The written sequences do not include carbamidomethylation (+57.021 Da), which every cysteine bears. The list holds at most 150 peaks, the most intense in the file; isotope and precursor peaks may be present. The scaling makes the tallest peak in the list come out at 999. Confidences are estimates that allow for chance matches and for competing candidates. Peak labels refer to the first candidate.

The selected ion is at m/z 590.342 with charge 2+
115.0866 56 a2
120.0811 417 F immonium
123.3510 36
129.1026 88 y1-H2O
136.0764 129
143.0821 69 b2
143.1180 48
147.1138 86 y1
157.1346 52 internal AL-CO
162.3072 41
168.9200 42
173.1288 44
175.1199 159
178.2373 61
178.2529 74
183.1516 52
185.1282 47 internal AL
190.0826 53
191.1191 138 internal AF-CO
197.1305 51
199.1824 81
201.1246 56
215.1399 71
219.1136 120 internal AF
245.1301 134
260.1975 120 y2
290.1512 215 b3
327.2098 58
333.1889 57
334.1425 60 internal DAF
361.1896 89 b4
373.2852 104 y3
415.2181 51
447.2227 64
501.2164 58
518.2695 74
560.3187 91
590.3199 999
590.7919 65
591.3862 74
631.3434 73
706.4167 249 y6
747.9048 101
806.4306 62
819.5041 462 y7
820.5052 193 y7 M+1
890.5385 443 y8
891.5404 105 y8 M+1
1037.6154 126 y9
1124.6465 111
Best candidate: AAFALDAFLLK
Match confidence: 0.99
Matched intensity: 51%
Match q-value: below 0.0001
Protein: Chitin synthase (gpaa-1, Q95X60)
Position in protein: 207-217
Taxon: Caenorhabditis elegans
Precursor neutral mass: 1178.669 Da

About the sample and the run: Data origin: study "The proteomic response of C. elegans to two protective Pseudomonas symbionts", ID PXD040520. The origin of the sample is Caenorhabditis elegans. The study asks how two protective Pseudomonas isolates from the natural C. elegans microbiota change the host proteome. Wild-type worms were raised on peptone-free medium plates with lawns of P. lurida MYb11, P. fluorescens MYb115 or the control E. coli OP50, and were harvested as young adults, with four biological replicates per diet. About 1,500 worms per replicate were lysed with SDS/guanidinium buffer, sonicated with glass beads, reduced, alkylated and digested by SP3. Label-free DDA HCD nanoLC-MS/MS used a 2 h gradient on a 50 cm C18 column with an Orbitrap Fusion Lumos. The sample was digested using trypsin. Spectra were acquired by HCD fragmentation; the instrument was Orbitrap Fusion Lumos.